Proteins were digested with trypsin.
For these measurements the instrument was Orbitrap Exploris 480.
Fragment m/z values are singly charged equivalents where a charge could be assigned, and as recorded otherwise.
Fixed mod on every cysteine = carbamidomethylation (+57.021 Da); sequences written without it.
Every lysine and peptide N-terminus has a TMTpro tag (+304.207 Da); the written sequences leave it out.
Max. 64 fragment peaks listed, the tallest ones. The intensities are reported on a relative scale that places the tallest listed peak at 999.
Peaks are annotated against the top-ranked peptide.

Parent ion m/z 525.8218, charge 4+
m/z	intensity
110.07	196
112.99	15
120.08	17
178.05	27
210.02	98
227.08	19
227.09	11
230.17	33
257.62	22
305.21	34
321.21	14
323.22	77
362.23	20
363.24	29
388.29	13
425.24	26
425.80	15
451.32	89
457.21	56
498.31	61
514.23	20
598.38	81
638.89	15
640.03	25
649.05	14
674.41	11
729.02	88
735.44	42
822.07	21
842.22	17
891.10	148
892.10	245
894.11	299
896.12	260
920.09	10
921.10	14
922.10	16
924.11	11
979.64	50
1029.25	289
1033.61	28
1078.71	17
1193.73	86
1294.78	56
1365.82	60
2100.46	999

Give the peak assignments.
110.07 is immonium H | 451.32 is y1 | 1193.73 is b5 | 598.38 is y2 | 1365.82 is b7 | 1294.78 is b6 | 979.64 is b3 | 735.44 is y3 | 305.21 is whole tag | 120.08 is immonium F | 1078.71 is b4 | 425.80 is b2²⁺ | 638.89 is b6-H2O²⁺ | 674.41 is b7-H2O²⁺

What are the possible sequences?
#1 KIEVDTAHFK [0.99]

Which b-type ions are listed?
b2, b3, b4, b5, b6 and b7.

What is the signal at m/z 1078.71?
m/z 1078.71 represents b4, namely the first 4 residues (KIEV), charge 1+.

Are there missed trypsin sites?
Yes, 1; the enzyme did not cut after K1.